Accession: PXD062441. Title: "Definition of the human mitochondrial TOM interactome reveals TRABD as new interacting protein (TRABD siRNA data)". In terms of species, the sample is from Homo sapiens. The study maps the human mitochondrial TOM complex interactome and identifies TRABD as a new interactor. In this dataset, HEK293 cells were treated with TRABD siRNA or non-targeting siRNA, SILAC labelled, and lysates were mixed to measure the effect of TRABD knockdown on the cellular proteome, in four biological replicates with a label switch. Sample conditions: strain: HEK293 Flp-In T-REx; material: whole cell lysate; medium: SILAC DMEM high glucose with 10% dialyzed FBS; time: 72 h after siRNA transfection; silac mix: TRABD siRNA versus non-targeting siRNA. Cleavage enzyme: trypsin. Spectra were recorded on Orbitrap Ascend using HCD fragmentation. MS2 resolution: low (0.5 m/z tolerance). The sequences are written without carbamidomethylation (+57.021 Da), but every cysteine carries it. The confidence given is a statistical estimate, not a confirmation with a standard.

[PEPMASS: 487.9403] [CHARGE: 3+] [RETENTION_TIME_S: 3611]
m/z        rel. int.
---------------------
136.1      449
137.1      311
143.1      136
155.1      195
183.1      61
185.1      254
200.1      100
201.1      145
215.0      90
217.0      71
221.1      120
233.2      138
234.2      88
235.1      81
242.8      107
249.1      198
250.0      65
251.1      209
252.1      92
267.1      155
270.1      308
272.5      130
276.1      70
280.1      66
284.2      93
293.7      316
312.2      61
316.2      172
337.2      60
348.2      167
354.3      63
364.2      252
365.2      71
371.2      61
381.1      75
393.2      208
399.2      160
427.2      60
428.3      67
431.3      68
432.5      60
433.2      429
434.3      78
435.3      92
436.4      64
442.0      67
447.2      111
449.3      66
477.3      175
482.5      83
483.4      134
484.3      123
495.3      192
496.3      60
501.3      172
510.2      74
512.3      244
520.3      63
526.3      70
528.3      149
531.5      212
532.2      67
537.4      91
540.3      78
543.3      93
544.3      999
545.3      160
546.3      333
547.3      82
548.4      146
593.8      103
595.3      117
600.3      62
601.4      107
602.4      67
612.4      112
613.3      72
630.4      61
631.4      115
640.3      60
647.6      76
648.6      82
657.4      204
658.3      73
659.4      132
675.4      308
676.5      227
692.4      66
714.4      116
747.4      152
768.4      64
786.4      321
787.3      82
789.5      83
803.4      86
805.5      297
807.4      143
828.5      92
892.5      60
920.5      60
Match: LHLIAQELPFDR[Label:13C(6)15N(4)]
Assignment confidence: very high
Modifications: a heavy SILAC label on R12; Molecular formula: C61[13C]6H106N14[15N]4O18; Calculated monoisotopic mass: 1460.8015 Da; Error: -1.7 ppm; Intensity explained: 26%; Bonds covered: 9 of 11; Source protein: Exocyst complex component 5 (EXOC5, O00471); Protein's organism: Homo sapiens; Neutral mass: 1460.799 Da; Order not shown by the fragments: L1-H2, F10-D11
Peak identities: 185.1 y1, 233.2 b2-H2O, 251.1 b2, 364.2 b3, 365.2 b3 iso1, 447.2 y3, 477.3 b4, 526.3 y4-H2O, 544.3 y4, 545.3 y4 iso1, 548.4 b5, 657.4 y5, 658.3 y5 iso1, 768.4 y6-H2O, 786.4 y6, 787.3 y6 iso1, 805.5 b7